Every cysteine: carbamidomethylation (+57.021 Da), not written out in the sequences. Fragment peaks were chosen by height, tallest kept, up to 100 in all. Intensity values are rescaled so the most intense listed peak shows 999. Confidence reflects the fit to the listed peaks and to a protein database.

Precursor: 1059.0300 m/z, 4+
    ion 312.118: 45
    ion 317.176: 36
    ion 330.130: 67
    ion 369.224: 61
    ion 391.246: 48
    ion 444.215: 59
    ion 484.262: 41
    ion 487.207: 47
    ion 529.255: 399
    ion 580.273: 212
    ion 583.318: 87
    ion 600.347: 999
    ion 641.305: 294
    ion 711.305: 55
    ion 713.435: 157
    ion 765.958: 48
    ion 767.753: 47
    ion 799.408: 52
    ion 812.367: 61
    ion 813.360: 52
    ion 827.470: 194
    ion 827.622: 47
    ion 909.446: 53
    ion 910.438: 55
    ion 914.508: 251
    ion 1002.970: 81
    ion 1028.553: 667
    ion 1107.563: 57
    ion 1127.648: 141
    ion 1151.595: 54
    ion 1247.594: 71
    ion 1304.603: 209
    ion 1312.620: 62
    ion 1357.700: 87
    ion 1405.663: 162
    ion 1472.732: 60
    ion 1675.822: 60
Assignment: QVKDNENVVNEYSSELEKHQLYIDETVNSNIPTNLR as its M+1 isotope
ID confidence: 60%
Observed mass: 4232.091 Da (M+1 peak)
Matched peaks:
| m/z | ion |
|---|---|
| 600.347 | y_5 |
| 1028.553 | y_9 |
| 914.508 | y_8 |
| 827.470 | y_7 |
| 713.435 | y_6 |
| 583.318 | y_5-17 |
| 1357.700 | y_12 |
| 1472.732 | y_13 |
| 910.438 | b_8-17 |
| 909.446 | b_8-18 |

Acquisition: The sample was prepared from Homo sapiens. Sample conditions: material: colon mucosa biopsy (sigmoid); clinical group: ulcerative colitis (non-inflamed tissue); method: nanoLC C18, Q Exactive Plus, positive DDA, label-free. For digestion, trypsin was used. MS2 fragmentation method: HCD.